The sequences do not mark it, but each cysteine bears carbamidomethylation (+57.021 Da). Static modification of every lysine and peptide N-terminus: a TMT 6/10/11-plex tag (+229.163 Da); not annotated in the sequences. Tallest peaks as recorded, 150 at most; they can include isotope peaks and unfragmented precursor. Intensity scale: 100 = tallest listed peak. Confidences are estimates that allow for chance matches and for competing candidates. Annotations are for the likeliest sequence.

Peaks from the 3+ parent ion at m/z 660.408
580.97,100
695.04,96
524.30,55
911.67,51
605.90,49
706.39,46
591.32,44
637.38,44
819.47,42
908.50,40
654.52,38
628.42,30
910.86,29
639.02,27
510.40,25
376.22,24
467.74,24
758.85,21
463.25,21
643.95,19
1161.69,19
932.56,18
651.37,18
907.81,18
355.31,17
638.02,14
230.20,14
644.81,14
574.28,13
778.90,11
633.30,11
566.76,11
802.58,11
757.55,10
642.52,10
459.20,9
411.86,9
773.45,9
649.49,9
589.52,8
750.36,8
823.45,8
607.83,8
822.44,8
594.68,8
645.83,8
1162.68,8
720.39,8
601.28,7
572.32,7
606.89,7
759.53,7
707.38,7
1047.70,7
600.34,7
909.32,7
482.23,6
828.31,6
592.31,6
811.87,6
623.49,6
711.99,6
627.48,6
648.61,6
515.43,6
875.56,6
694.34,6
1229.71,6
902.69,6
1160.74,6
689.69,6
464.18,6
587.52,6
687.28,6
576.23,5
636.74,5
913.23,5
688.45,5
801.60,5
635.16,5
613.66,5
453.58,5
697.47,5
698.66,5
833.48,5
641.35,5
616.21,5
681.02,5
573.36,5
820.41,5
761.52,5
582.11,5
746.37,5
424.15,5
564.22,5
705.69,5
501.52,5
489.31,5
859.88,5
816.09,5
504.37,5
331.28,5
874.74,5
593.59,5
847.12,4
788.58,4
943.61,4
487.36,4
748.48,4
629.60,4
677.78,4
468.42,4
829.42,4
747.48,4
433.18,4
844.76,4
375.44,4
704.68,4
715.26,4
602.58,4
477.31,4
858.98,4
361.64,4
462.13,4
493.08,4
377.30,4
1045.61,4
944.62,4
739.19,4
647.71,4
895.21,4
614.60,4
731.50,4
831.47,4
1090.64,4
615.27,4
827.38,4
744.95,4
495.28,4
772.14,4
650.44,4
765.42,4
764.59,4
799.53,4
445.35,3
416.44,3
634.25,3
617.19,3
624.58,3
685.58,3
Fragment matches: [(580.97, "b6^2"), (695.04, "b8^2"), (524.30, "b5^2"), (706.39, "y4"), (591.32, "y3"), (637.38, "b7^2"), (819.47, "y5"), (654.52, "precursor-H2O^3"), (628.42, "b7-H2O^2"), (376.22, "y1"), (467.74, "b4^2"), (758.85, "b9^2"), (463.25, "y2"), (932.56, "y6"), (574.28, "y3-NH3"), (566.76, "y8^2"), (802.58, "b10^2"), (707.38, "y4+i"), (1047.70, "b5"), (592.31, "y3+i"), (1229.71, "y9"), (1160.74, "b6"), (464.18, "y2+i"), (820.41, "y5+i"), (377.30, "y1+i"), (1045.61, "y7")]
Best match: KYPSIIIDQSK
Match confidence: near certain
Theoretical neutral mass: 1978.2071 Da
Bond coverage: 9 of 10
From protein: glucuronosyltransferase (Ugt2a3, A6KU29)
Protein positions: 64-74
Organism: Rattus norvegicus
Peptide ends: one end was not made by the enzyme
Order taken from the database: K1-Y2

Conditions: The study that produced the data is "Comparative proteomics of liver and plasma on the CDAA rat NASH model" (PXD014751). Sample origin: Rattus norvegicus. Conditions of this sample: strain: Han Wistar (RjHan:WI); time: 12 weeks on diet; diet: CDAA and CSAA animals mixed in one TMT plex. The proteins were cleaved with trypsin. Spectra were acquired by CID fragmentation; the instrument was Orbitrap Fusion Lumos. Low-resolution MS/MS; allow 0.5 m/z on fragment masses.